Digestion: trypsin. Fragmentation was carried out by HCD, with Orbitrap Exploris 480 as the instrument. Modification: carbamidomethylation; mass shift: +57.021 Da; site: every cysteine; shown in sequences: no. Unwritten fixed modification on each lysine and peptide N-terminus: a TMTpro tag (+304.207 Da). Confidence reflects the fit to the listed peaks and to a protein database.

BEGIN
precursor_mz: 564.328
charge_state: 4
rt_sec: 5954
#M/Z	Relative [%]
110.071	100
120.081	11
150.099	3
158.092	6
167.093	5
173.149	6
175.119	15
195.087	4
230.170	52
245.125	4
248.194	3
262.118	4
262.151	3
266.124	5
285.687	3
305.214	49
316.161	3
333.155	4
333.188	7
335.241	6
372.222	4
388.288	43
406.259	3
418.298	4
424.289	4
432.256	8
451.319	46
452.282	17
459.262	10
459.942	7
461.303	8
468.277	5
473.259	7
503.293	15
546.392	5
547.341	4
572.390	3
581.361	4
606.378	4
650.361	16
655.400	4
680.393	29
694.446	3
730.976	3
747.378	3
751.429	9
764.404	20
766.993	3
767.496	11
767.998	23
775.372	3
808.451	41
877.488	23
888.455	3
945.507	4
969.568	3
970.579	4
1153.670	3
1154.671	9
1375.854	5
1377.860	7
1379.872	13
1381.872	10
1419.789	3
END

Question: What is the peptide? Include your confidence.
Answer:
  FLDAGHKLNFAVASR (confident, 99%)

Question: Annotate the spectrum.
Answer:
m/z 175.12: y_1
m/z 262.15: y_2
m/z 333.19: y_3
m/z 432.26: y_4
m/z 503.29: y_5
m/z 650.36: y_6
m/z 764.40: y_7
m/z 877.49: y_8
m/z 655.40: y_9^2
m/z 452.28: b_1
m/z 680.39: b_3
m/z 751.43: b_4
m/z 808.45: b_5
m/z 945.51: b_6
m/z 473.26: b_6^2
m/z 459.94: b_7^3
m/z 158.09: y_1-NH3
m/z 245.13: y_2-NH3
m/z 316.16: y_3-NH3
m/z 747.38: y_7-NH3
m/z 424.29: a_1
m/z 167.09: int(GH-CO)
m/z 195.09: int(GH)
m/z 262.12: int(NF)
m/z 266.12: int(AGH)
m/z 333.16: int(NFA)
m/z 546.39: int(KL)
m/z 110.07: H immonium
m/z 120.08: F immonium
m/z 305.21: cleaved tag

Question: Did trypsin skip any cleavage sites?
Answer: Missed cleavages: 1; C-terminal to K7.

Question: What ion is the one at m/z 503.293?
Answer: At m/z 503.293: y_5, corresponding to the last 5 residues (AVASR), charge 1+.

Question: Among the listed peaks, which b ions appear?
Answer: b1, b3, b4, b5, b6 and b7.

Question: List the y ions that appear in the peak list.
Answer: y1, y2, y3, y4, y5, y6, y7, y8 and y9.